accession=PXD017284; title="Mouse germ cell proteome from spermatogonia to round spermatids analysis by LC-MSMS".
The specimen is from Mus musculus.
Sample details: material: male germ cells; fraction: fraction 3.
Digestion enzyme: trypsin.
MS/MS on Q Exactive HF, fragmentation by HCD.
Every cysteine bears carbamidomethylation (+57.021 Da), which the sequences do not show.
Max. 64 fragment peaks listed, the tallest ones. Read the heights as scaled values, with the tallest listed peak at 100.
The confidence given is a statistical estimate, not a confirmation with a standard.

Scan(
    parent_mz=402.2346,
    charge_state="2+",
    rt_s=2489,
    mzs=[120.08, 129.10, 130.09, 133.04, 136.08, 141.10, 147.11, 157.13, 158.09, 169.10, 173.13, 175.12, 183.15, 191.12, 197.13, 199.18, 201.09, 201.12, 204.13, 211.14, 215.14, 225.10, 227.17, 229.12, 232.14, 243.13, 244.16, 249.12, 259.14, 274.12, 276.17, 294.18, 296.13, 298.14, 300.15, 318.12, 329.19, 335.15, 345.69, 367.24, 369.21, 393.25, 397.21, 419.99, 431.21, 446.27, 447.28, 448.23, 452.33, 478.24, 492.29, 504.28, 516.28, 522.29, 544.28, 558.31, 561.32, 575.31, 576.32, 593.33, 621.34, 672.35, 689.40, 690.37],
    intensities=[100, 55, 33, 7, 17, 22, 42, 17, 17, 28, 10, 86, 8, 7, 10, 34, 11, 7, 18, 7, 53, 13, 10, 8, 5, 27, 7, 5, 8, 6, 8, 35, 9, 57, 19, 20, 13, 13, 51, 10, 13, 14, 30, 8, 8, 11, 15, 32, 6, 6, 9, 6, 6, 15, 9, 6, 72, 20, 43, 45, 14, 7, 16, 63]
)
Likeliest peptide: LPAEVFK, probability 0.99
Theoretical neutral mass: 802.4589 Da
Precursor mass error: -5.3 ppm
Bonds covered: 6 of 6
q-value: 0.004
Residues the ladder does not order: none
Marked peaks: 120.08: immonium F; 298.14: int PAE; 129.10: y1-18; 345.69: y6^2; 593.33: y5; 147.11: y1; 294.18: y2; 130.09: y1-17; 397.21: int PAEV; 575.31: y5-18; 300.15: int AEV; 522.29: y4; 393.25: y3; 544.28: int PAEVF; 183.15: a2; 211.14: b2; 504.28: y4-18